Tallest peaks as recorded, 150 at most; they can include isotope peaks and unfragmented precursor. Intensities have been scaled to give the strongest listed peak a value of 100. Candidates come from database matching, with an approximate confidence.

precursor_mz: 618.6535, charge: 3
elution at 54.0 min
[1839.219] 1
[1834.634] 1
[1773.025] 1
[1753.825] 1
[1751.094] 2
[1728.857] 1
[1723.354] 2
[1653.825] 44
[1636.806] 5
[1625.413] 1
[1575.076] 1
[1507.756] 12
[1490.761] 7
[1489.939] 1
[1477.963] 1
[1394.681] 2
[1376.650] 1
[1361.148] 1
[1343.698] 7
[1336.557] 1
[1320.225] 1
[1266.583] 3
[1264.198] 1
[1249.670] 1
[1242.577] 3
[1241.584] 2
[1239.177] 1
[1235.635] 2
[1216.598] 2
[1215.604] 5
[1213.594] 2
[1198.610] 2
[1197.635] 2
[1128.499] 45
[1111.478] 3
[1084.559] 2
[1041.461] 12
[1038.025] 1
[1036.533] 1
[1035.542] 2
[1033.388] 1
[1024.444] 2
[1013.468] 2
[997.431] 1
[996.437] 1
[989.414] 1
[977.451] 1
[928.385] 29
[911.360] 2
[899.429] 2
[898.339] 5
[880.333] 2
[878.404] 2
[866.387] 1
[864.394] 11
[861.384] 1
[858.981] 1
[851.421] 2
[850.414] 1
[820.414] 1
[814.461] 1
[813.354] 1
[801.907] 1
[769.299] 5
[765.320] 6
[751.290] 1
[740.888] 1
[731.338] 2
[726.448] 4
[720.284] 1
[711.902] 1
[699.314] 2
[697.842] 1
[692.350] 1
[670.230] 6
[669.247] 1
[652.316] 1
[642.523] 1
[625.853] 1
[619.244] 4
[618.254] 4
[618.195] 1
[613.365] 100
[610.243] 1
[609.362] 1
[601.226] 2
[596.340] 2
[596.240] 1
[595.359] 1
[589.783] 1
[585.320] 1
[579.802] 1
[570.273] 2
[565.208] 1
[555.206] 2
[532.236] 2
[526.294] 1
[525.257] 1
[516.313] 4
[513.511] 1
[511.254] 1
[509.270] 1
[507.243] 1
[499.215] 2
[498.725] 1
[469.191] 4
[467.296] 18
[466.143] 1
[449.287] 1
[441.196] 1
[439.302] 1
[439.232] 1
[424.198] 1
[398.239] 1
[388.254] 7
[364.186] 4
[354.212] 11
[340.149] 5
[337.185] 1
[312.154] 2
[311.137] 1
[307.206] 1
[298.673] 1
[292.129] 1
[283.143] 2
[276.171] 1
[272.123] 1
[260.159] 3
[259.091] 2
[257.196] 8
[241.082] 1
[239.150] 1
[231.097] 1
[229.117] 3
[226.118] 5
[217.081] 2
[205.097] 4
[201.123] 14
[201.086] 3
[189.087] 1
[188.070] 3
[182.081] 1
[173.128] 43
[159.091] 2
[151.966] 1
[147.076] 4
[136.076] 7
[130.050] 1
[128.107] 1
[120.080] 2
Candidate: SIYFKMENDLPQKIQ
Certainty: 99%
Molecular formula: C84H132N20O25S; Calculated monoisotopic mass: 1852.9393 Da; Precursor error: -0.4 ppm; Share of listed intensity explained: 61%; Backbone bonds with an ion: 13 of 14; From protein: Lymphocyte function-associated antigen 3 (CD58, P19256); Protein positions: 172-186; Organism: Homo sapiens; Precursor neutral mass: 1852.939 Da
Fragment ions: y5 613.365, b9 1128.499, y13 1653.825, a2 173.128, internal-LPQK 467.296, b2 201.123, internal-PQK 354.212, immonium Y 136.076, y11 1343.698, y12 1490.761, y3 388.254, internal-PQ 226.118, y13-NH3 1636.806, y10 1215.604, y4 516.313, y1 147.076, y6 726.448, b3 364.186, internal-DL 229.117, b9-NH3 1111.478, y2 260.159, b10+i 1242.577, internal-YF-CO 283.143, internal-YFKM 570.273, b8 1013.468, a10 1213.594, b10 1241.584, immonium F 120.080, y5-NH3 596.340, y9 1084.559, y10+i 1216.598, b7 899.429, b4 511.254, internal-YFK 439.232, y5-NH3^2 298.673, y1-NH3 130.050, internal-FK 276.171, internal-YF 311.137, b8-NH3^2 498.725, b8^2 507.243

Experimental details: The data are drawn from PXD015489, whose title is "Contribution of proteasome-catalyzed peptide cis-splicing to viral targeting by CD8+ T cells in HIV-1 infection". Derived from Homo sapiens. Sample conditions: strain: C8166; material: T cell line cells; treatment: HIV-1 IIIB infection; extract: HLA class I-bound peptides (W6/32 immunoprecipitation). Was there a digestion step? No, the peptides were measured without protease treatment. MS instrument: Orbitrap Fusion Lumos.